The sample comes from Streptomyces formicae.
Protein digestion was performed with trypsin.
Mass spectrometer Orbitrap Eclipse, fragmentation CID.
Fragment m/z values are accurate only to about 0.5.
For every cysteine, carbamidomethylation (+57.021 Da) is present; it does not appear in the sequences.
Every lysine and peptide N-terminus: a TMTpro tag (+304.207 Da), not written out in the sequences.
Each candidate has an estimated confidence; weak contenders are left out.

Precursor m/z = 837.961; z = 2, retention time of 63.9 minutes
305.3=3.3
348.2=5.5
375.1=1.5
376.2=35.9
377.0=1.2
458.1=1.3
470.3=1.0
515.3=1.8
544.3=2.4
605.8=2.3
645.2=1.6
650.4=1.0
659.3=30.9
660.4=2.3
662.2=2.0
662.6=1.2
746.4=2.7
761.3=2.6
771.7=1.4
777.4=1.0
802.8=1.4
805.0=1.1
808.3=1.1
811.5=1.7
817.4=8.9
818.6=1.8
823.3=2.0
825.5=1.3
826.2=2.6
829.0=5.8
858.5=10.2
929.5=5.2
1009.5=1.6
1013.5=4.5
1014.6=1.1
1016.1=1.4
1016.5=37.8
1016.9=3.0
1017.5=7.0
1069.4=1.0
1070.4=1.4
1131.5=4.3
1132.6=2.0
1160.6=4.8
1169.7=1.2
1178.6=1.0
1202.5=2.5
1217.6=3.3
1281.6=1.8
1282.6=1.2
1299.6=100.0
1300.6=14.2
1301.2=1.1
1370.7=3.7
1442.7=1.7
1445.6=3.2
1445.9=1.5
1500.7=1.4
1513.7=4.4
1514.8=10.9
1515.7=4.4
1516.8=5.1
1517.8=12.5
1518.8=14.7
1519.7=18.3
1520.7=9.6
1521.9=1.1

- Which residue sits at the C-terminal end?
  Arginine (R)

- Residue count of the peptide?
  It has 14 residues.

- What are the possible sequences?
  APADSAPVFGPSVR
Estimated confidence: high, 99%

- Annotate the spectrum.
  515.3 → y5
761.3 → y7
858.5 → y8
929.5 → y9
1016.5 → y10
1131.5 → y11
1202.5 → y12
1299.6 → y13
376.2 → b1
544.3 → b3
659.3 → b4
746.4 → b5
817.4 → b6
1013.5 → b8
1160.6 → b9
1217.6 → b10
348.2 → a1
829.0 → prec-H2O^2
660.4 → b4 isotope
818.6 → b6 isotope
1014.6 → b8 isotope
1300.6 → y13 isotope

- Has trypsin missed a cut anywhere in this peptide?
  None were missed.